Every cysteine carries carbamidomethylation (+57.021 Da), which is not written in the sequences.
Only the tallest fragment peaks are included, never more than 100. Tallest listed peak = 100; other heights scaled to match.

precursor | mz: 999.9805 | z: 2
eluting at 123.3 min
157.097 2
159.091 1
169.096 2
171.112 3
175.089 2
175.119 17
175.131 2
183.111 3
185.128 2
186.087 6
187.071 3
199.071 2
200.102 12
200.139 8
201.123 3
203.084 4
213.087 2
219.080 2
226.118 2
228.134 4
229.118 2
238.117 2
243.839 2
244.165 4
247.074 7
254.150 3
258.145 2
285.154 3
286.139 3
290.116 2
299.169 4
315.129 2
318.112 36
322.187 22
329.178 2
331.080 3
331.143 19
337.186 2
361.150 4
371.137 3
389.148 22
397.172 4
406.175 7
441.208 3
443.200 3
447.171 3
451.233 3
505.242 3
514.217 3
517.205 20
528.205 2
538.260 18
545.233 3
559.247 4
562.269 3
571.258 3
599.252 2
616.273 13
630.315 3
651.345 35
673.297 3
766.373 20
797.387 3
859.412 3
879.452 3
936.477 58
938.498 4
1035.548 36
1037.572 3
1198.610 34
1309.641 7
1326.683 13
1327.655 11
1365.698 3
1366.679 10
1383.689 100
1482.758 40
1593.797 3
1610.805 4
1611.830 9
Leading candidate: ADMAQVGQYVGLDISEFR
Confidence: 99%
Runners-up: none found
Molecular formula: C87H135N23O29S
Theoretical neutral mass: 1997.9517 Da
Precursor mass error: -2.6 ppm
Bond coverage: 16 of 17
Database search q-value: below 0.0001
Source protein: RNA polymerase sigma factor RpoD (rpoD, Q5LSL7)
Protein positions: 389-406
Taxon: Ruegeria pomeroyi
Measured neutral mass: 1997.946 Da
Residues whose order the peaks leave open: A1-D2
Fragment ions:
mz,ion
175.119,y1
322.187,y2
451.233,y3
538.260,y4
651.345,y5
766.373,y6
879.452,y7
936.477,y8
1035.548,y9
1198.610,y10
1326.683,y11
1383.689,y12
1482.758,y13
1610.805,y14
187.071,b2
318.112,b3
389.148,b4
517.205,b5
616.273,b6
673.297,b7
1309.641,y11-NH3
1366.679,y12-NH3
1593.797,y14-NH3
371.137,b4-H2O
599.252,b6-NH3
290.116,a3
157.097,internal-VG
171.112,internal-GL
175.089,internal-MA-CO
183.111,internal-IS-H2O
186.087,internal-GQ
200.102,internal-AQ
200.139,internal-QV-CO
201.123,internal-IS
203.084,internal-MA
219.080,internal-DM-CO
228.134,internal-QV
229.118,internal-LD
247.074,internal-DM
285.154,internal-QVG
286.139,internal-GLD
299.169,internal-AQV
331.143,internal-MAQ

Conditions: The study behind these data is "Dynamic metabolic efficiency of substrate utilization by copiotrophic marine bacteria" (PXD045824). The study's record names Alteromonas macleodii and Ruegeria pomeroyi DSS-3. Recorded for this sample: strain: DSS-3; material: cells; medium: acetate. Protease for the digest: trypsin. Source instrument: Orbitrap Fusion.